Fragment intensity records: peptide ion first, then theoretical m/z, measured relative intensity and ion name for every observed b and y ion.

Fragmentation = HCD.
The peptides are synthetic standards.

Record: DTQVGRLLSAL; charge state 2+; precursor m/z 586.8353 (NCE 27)
132.102 33 <y1>
203.139 42 <y2>
217.082 17 <b2>
290.171 28 <y3>
329.169 2 <b6^2+>
345.140 34 <b3>
385.711 5 <b7^2+>
403.255 6 <y4>
442.253 6 <b8^2+>
444.209 20 <b4>
478.798 16 <y9^2+>
485.769 15 <b9^2+>
516.339 2 <y5>
521.288 4 <b10^2+>
657.331 10 <b6>
672.440 6 <y6>
729.462 100 <y7>
770.416 20 <b7>
828.530 60 <y8>
883.500 66 <b8>
956.589 19 <y9>
970.532 39 <b9>
1041.569 30 <b10>

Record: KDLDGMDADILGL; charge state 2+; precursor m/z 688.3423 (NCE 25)
132.102 14 <y1>
189.123 66 <y2>
244.129 1 <b2>
302.207 40 <y3>
357.213 3 <b3>
415.292 3 <y4>
423.687 1 <b8^2+>
472.240 5 <b4>
481.200 18 <b9^2+>
529.262 3 <b5>
530.318 1 <y5>
537.742 25 <b10^2+>
594.284 13 <b11^2+>
601.356 1 <y6>
622.795 12 <b12^2+>
660.302 8 <b6>
716.383 1 <y7>
775.329 4 <b7>
846.366 5 <b8>
904.444 1 <y9>
961.393 46 <b9>
1019.471 1 <y10>
1074.477 100 <b10>
1187.561 39 <b11>
1244.583 10 <b12>

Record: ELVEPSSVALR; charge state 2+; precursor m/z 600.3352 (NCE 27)
175.119 2 <y1>
243.134 25 <b2>
288.203 1 <y2>
316.690 1 <y6^2+>
342.202 11 <b3>
359.240 5 <y3>
365.216 24 <y7^2+>
429.738 1 <y8^2+>
458.309 2 <y4>
471.245 6 <b4>
479.272 1 <y9^2+>
545.341 3 <y5>
632.373 5 <y6>
729.425 100 <y7>
858.468 34 <y8>
957.536 21 <y9>

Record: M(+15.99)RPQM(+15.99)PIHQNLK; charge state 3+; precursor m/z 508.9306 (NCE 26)
147.113 27 <y1>
260.197 5 <y2>
265.131 26 <b4^2+>
304.144 7 <b2>
320.182 14 <y5^2+>
338.649 78 <b5^2+>
374.240 6 <y3>
387.175 10 <b6^2+>
401.197 3 <b3>
425.251 27 <y7^2+>
443.717 6 <b7^2+>
498.768 7 <y8^2+>
502.298 18 <y4>
512.247 9 <b8^2+>
529.255 46 <b4>
576.276 5 <b9^2+>
611.324 15 <y10^2+>
633.298 52 <b10^2+>
639.357 100 <y5>
676.291 51 <b5>
689.840 41 <b11^2+>
752.441 10 <y6>
849.494 56 <y7>
886.427 9 <b7>

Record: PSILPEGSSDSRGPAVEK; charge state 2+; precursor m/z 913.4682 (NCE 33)
147.113 3 <y1>
185.092 34 <b2>
276.155 4 <y2>
298.176 98 <b3>
375.224 2 <y3>
411.260 25 <b4>
508.313 2 <b5>
543.314 1 <y5>
595.294 3 <y12^2+>
600.335 3 <y6>
637.356 2 <b6>
659.815 1 <y13^2+>
694.377 1 <b7>
708.342 47 <y14^2+>
726.360 1 <b15^2+>
764.884 17 <y15^2+>
775.894 1 <b16^2+>
821.426 3 <y16^2+>
840.415 2 <b17^2+>
843.468 26 <y8>
864.942 4 <y17^2+>
958.495 2 <y9>
983.468 3 <b10>
1045.527 3 <y10>
1132.559 5 <y11>
1189.581 14 <y12>
1226.601 1 <b12>
1318.623 6 <y13>
1415.676 100 <y14>
1528.760 6 <y15>

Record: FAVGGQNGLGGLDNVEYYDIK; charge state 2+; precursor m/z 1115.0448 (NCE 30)
147.113 29 <y1>
219.113 59 <b2>
260.197 63 <y2>
318.181 13 <b3>
375.224 49 <y3>
432.224 9 <b5>
538.287 68 <y4>
560.283 13 <b6>
674.326 13 <b7>
701.350 67 <y5>
731.347 10 <b8>
830.393 54 <y6>
844.431 12 <b9>
929.461 16 <y7>
958.474 11 <b11>
1005.992 4 <y19^2+>
1043.504 29 <y8>
1158.531 30 <y9>
1271.615 11 <y10>
1328.637 33 <y11>
1385.658 100 <y12>
1399.696 4 <b15>
1498.742 17 <y13>
1555.764 28 <y14>
1669.807 15 <y15>
1911.908 5 <y18>

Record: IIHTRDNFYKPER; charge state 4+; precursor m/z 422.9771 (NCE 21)
175.119 1 <y1>
201.111 3 <y3^2+>
227.175 4 <b2>
265.158 1 <y4^2+>
304.162 1 <y2>
311.195 1 <b5^2+>
346.690 1 <y5^2+>
364.234 2 <b3>
368.709 1 <b6^2+>
401.214 8 <y3>
408.876 1 <y9^3+>
420.224 1 <y6^2+>
425.730 1 <b7^2+>
430.231 1 <b10^3+>
442.558 8 <y10^3+>
465.282 1 <b4>
477.246 2 <y7^2+>
488.244 100 <y11^3+>
499.264 3 <b8^2+>
525.939 37 <y12^3+>
529.309 1 <y4>
534.759 1 <y8^2+>
580.796 1 <b9^2+>
612.810 1 <y9^2+>
663.333 2 <y10^2+>
692.373 1 <y5>
693.370 1 <b11^2+>
997.521 1 <b8>
1160.585 1 <b9>

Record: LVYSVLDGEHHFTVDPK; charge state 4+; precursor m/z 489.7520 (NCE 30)
147.113 9 <y1>
213.160 18 <b2>
244.166 100 <y2>
359.193 1 <y3>
376.223 2 <b3>
458.261 1 <y4>
463.255 3 <b4>
490.751 1 <y8^2+>
559.309 1 <y5>
583.783 5 <y10^2+>
641.297 10 <y11^2+>
697.839 9 <y12^2+>
706.377 2 <y6>
747.373 6 <y13^2+>
790.889 8 <y14^2+>
843.436 2 <y7>
872.420 1 <y15^2+>
980.495 1 <y8>

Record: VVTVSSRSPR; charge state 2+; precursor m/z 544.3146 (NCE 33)
175.119 58 <y1>
199.144 100 <b2>
272.172 24 <y2>
300.192 48 <b3>
345.188 8 <y6^2+>
359.204 28 <y3>
394.722 12 <y7^2+>
445.246 83 <y8^2+>
494.780 48 <y9^2+>
602.337 10 <y5>
689.369 26 <y6>
729.425 27 <b7>
788.437 17 <y7>
816.457 13 <b8>
889.485 48 <y8>
913.510 7 <b9>

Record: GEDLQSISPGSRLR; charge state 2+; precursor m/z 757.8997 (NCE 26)
175.119 8 <y1>
288.203 1 <y2>
302.098 6 <b3>
415.182 2 <b4>
486.783 2 <y9^2+>
543.241 3 <b5>
550.812 2 <y10^2+>
607.354 100 <y11^2+>
630.273 2 <b6>
664.868 33 <y12^2+>
685.410 6 <y6>
772.442 10 <y7>
972.559 2 <y9>
1100.617 2 <y10>
1340.680 3 <b13>

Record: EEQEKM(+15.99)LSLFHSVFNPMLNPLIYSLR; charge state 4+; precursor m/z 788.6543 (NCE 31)
175.119 6 <y1>
259.092 2 <b2>
375.235 6 <y3>
387.151 1 <b3>
431.263 34 <y7^2+>
488.285 5 <y8^2+>
516.194 1 <b4>
538.298 21 <y4>
612.626 7 <b15^3+>
644.977 2 <b16^3+>
651.382 29 <y5>
658.873 2 <y11^2+>
694.829 2 <b11^2+>
738.345 4 <b12^2+>
764.466 10 <y6>
787.880 5 <b13^2+>
789.429 100 <y13^2+>
861.519 56 <y7>
918.435 85 <b15^2+>
966.962 5 <b16^2+>
975.562 32 <y8>
1032.482 13 <b17^2+>
1088.646 14 <y9>
1089.024 3 <b18^2+>
1146.045 4 <b19^2+>

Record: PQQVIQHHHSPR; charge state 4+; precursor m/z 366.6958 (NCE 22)
175.119 4 <y1>
180.106 4 <y3^2+>
226.119 15 <b2>
248.635 31 <y4^2+>
272.172 24 <y2>
317.164 21 <y5^2+>
323.507 3 <b8^3+>
354.177 50 <b3>
359.204 28 <y3>
369.193 8 <b9^3+>
370.869 3 <y9^3+>
385.694 64 <y6^2+>
398.204 14 <b10^3+>
449.723 59 <y7^2+>
453.246 100 <b4>
456.241 9 <y11^3+>
484.757 12 <b8^2+>
496.263 23 <y4>
506.265 47 <y8^2+>
555.799 3 <y9^2+>
566.330 9 <b5>
633.322 19 <y5>
831.447 7 <b7>